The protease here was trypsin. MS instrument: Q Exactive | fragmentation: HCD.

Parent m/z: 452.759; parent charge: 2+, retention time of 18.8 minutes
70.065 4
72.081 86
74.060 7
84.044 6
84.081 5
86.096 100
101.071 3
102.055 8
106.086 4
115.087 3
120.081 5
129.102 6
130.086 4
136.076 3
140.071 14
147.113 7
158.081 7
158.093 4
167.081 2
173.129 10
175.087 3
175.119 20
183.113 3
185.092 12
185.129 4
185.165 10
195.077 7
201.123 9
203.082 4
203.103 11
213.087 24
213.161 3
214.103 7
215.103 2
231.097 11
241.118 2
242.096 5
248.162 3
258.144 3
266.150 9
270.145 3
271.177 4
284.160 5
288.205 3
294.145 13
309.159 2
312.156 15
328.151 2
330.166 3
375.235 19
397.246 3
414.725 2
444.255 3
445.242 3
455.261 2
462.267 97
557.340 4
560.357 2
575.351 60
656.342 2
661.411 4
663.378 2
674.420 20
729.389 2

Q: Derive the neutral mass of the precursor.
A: Applying (m/z − 1.00728) × 2 yields 903.503 Da.

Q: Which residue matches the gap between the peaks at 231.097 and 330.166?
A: Between the peaks lies a gap of 99.069, matching valine (V), for which the residue mass is 99.068.

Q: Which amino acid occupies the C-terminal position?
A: R (arginine).

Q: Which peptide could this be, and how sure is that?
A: ETVLSSLR
Reliability: secure, 99%
Competing matches: n/a

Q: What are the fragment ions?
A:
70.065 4 ?
72.081 86 immonium V
74.060 7 immonium T
84.044 6 immonium E-H2O
84.081 5 ?
86.096 100 immonium L/I
101.071 3 ?
102.055 8 a1
106.086 4 ?
115.087 3 ?
120.081 5 ?
129.102 6 ?
130.086 4 ?
136.076 3 ?
140.071 14 ?
147.113 7 ?
158.081 7 ?
158.093 4 y1-NH3
167.081 2 ?
173.129 10 TV-CO internal
175.087 3 ?
175.119 20 y1
183.113 3 TV-H2O internal
185.092 12 ?
185.129 4 ?
185.165 10 VL-CO internal
195.077 7 ?
201.123 9 TV internal
203.082 4 ?
203.103 11 a2
213.087 24 b2-H2O
213.161 3 VL internal
214.103 7 ?
215.103 2 ?
231.097 11 b2
241.118 2 ?
242.096 5 ?
248.162 3 ?
258.144 3 ?
266.150 9 ?
270.145 3 ?
271.177 4 y2-NH3
284.160 5 ?
288.205 3 y2
294.145 13 ?
309.159 2 ?
312.156 15 b3-H2O
328.151 2 ?
330.166 3 b3
375.235 19 y3
397.246 3 ?
414.725 2 ?
444.255 3 y4-H2O
445.242 3 y4-NH3
455.261 2 ?
462.267 97 y4
557.340 4 y5-H2O
560.357 2 ?
575.351 60 y5
656.342 2 ?
661.411 4 ?
663.378 2 ?
674.420 20 y6
729.389 2 ?

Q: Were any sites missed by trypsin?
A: None were missed.

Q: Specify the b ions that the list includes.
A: b2 and b3.